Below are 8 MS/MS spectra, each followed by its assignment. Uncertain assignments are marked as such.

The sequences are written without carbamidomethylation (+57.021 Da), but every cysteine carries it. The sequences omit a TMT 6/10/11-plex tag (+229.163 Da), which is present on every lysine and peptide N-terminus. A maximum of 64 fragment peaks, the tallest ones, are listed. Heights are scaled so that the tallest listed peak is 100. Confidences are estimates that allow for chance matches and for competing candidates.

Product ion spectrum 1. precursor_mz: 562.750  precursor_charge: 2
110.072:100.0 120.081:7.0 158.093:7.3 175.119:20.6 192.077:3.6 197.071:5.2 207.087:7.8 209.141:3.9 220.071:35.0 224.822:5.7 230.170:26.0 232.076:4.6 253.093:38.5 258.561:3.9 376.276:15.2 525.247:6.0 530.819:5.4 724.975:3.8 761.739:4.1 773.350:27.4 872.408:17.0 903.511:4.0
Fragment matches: none
Candidate sequences: unidentified

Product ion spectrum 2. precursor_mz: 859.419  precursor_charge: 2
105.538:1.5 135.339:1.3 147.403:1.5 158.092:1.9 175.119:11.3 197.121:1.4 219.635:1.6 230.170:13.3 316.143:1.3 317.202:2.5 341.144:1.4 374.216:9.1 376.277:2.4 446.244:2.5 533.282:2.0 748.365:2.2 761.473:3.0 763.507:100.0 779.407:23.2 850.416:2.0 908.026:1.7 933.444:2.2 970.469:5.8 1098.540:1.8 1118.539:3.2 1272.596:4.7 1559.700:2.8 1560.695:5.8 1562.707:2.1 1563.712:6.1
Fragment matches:
m/z 230.170: tag ion
m/z 175.119: y1+
m/z 374.216: y4+
m/z 970.469: y12+
m/z 1272.596: y15+
m/z 1118.539: b11+
m/z 446.244: b2+
m/z 317.202: b1+
m/z 933.444: b8+
m/z 748.365: b5+
m/z 850.416: precursor-H2O++
m/z 533.282: b3+
m/z 158.092: y1-NH3+
m/z 1098.540: y13+
m/z 341.144: internal GGPE
Candidate sequences:
#1 SESSQGGAAGGPEAGAR (confidence 98%)
Formula: C65[13C]4H113N22[15N]O28 | Backbone bonds with an ion: 9 of 16 | Taxon: Homo sapiens | Residues the ladder does not order: G6-A8, A9-G11, P12-E13, A14-A16

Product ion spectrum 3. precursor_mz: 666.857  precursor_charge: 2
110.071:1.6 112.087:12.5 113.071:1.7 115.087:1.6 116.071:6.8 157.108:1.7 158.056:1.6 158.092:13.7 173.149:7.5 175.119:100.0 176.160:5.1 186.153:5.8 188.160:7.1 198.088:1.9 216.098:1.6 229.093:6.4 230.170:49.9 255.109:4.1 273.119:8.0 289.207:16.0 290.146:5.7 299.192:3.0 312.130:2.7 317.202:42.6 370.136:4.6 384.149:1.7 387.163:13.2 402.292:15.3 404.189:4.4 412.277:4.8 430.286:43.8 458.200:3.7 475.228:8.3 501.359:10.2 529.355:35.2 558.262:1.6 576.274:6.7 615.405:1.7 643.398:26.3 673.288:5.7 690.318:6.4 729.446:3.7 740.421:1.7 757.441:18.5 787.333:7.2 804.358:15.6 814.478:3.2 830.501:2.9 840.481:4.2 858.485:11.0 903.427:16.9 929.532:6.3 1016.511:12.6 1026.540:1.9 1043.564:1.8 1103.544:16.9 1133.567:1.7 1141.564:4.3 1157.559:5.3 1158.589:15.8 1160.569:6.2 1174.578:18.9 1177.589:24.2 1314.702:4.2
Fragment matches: none
Candidate sequences: no confident match

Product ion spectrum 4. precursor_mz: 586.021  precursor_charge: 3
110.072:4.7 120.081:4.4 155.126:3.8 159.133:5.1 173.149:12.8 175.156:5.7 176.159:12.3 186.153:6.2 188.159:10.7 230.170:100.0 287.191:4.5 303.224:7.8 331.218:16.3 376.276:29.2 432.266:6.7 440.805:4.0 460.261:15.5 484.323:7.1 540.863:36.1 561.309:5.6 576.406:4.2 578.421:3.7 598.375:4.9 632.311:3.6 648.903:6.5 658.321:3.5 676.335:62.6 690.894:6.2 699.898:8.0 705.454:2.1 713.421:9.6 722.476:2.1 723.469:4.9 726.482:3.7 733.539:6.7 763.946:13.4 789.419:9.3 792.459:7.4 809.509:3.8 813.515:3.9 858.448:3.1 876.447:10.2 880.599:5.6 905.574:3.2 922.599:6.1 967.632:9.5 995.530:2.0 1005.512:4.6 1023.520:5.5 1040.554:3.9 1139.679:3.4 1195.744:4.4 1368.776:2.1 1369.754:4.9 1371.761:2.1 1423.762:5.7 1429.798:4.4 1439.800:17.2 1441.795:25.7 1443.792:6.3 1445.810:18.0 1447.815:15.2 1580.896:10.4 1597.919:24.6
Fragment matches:
m/z 230.170: tag ion
m/z 676.335: b4+
m/z 540.863: y5++
m/z 376.276: y1+
m/z 331.218: b1+
m/z 460.261: b2+
m/z 876.447: b6+
m/z 713.421: y8++
m/z 967.632: y4+
m/z 789.419: b5+
m/z 303.224: a1+
m/z 484.323: y4++
m/z 733.539: y2+
m/z 432.266: a2+
m/z 648.903: y7++
m/z 690.894: b8++
m/z 880.599: y3+
m/z 561.309: b3+
m/z 1023.520: b7+
m/z 598.375: y6++
m/z 1005.512: b7-H2O+
m/z 1195.744: y6+
m/z 120.081: imm. F
m/z 440.805: y3++
m/z 658.321: b4-H2O+
m/z 858.448: b6-H2O+
m/z 705.454: internal LSFK
m/z 995.530: a7+
Candidate sequences:
#1 TETDLSFKK (confidence 90%)
#2 TTEDLSFKK (confidence 10%)
Formula: C71[13C]12H137N14[15N]3O23 | Backbone bonds with an ion: 8 of 8 | Taxon: Homo sapiens | Residues the ladder does not order: none

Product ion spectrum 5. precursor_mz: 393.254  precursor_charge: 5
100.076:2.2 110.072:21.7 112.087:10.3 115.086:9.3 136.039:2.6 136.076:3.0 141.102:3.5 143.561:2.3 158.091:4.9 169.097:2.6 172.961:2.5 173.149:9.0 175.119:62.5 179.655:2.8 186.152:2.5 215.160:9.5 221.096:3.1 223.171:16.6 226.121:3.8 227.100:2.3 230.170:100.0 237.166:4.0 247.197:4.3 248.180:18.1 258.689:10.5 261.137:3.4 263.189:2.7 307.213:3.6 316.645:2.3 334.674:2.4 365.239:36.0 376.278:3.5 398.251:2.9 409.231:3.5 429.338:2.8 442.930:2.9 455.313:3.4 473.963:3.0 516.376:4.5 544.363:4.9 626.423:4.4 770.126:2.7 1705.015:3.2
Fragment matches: none
Candidate sequences: unknown

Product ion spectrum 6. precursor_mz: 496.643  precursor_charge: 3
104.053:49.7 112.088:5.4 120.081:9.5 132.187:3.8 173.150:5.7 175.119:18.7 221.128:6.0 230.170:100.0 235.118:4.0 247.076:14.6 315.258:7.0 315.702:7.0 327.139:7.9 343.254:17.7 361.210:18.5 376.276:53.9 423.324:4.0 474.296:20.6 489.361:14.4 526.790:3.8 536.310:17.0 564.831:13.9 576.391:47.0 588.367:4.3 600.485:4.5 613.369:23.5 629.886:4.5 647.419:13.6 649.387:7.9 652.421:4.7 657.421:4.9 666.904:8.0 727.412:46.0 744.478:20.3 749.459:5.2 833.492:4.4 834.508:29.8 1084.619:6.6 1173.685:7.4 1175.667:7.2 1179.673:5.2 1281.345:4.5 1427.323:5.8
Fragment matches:
m/z 230.170: tag ion
m/z 376.276: y1+
m/z 104.053: imm. M
m/z 576.391: y3+
m/z 727.412: b4-NH3+
m/z 613.369: b3-NH3+
m/z 474.296: b2+
m/z 744.478: y5+
m/z 361.210: b1+
m/z 489.361: y2+
m/z 647.419: y4+
m/z 315.702: b3++
m/z 112.088: imm. R-NH3
Candidate sequences:
#1 MIRNPASLK (confidence 99%)
Formula: C60[13C]8H120N16[15N]2O16S | Backbone bonds with an ion: 8 of 8 | Residues the ladder does not order: none

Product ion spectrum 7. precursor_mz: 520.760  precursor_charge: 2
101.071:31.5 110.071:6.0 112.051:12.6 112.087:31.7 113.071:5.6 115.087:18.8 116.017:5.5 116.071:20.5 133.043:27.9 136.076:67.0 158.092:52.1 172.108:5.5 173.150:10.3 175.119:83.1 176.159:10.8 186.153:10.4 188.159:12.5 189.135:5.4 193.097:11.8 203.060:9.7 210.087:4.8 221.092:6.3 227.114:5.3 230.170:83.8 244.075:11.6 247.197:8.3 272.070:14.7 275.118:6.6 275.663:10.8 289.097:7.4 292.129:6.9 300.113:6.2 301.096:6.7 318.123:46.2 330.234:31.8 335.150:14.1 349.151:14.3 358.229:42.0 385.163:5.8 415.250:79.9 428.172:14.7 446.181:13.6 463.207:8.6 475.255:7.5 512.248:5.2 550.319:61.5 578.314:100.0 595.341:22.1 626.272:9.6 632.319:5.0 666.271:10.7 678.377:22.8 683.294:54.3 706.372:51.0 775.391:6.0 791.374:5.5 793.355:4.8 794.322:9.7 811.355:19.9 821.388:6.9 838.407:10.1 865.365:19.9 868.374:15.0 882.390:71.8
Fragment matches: none
Candidate sequences: no confident match

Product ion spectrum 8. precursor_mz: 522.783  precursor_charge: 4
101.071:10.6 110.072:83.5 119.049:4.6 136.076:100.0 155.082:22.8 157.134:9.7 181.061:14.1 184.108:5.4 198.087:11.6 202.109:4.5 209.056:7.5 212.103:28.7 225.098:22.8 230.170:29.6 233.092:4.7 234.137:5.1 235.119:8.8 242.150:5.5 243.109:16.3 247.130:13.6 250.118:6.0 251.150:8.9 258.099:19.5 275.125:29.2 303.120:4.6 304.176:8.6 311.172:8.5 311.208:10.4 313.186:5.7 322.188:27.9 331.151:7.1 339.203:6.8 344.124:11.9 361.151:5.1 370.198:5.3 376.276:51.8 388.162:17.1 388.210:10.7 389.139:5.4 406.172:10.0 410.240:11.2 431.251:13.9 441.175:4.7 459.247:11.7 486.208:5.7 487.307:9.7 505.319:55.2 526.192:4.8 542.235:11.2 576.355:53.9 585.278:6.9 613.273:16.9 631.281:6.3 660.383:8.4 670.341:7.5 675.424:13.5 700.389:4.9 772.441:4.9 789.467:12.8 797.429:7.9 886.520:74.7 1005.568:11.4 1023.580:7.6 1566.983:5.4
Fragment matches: none
Candidate sequences: no confident match

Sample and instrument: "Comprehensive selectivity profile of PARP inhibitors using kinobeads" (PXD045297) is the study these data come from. The sample derives from Homo sapiens. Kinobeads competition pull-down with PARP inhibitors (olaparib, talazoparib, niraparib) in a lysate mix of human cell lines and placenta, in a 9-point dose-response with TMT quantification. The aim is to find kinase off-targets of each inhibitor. Lysate mix (HEK293, K-562, placenta, HepG2) incubated with kinobeads and inhibitor dose series (30 uM start, 5-fold dilution); TMT labelled, no offline fractionation, Orbitrap LC-MS/MS. Protease used: trypsin.